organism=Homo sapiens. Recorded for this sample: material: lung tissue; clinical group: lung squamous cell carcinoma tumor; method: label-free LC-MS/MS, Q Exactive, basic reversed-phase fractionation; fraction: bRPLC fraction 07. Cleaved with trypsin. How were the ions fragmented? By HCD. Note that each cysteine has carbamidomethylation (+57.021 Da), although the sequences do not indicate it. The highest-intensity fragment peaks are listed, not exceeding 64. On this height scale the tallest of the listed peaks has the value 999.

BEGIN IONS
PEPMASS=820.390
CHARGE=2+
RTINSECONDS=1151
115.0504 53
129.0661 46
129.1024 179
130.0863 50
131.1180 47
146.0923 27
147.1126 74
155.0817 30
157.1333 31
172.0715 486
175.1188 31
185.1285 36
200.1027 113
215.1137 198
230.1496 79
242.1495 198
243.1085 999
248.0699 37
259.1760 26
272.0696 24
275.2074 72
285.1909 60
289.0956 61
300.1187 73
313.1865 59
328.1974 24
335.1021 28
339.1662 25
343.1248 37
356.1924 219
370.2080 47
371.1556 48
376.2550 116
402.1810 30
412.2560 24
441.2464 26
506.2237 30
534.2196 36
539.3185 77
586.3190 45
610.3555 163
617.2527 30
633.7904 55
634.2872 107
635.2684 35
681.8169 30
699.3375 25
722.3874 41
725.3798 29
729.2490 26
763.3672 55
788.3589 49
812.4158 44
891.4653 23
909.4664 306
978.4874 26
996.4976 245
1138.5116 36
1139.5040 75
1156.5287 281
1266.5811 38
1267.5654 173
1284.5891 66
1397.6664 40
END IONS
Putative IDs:
- (carb)-AGALQCSPSDAYTKK [secure, 99%]
Chemical formula: C68H110N20O25S
Theoretical neutral mass: 1638.7672 Da
Matched intensity: 87%
Bond coverage: 14 of 14
Observed mass: 1638.765 Da
Order taken from the database: none
Fragment ions: 243.1085: b3; 172.0715: b2; 909.4664: y8; 1156.5287: y10; 996.4976: y9; 356.1924: b4; 242.1495: internal LQ; 215.1137: a3; 129.1024: y1-H2O; 1267.5654: y11-NH3; 610.3555: y5; 376.2550: y3; 634.2872: y11-NH3++; 230.1496: internal TK; 539.3185: y4; 1139.5040: y10-NH3; 147.1126: y1; 300.1187: internal PSD; 275.2074: y2; 1284.5891: y11; 289.0956: internal QC; 313.1865: internal ALQ; 633.7904: y11-H2O++; 763.3672: y14++; 115.0504: b1; 130.0863: y1-NH3; 371.1556: internal PSDA; 370.2080: internal GALQ; 129.0661: internal GA; 812.4158: y7; 1397.6664: y12; 1266.5811: y11-H2O; 248.0699: internal CS; 1138.5116: y10-H2O; 534.2196: internal PSDAY; 185.1285: internal AL; 635.2684: internal PSDAYT; 157.1333: internal AL-CO; 402.1810: internal LQC; 725.3798: y6; 978.4874: y9-H2O; 699.3375: y12++; 328.1974: a4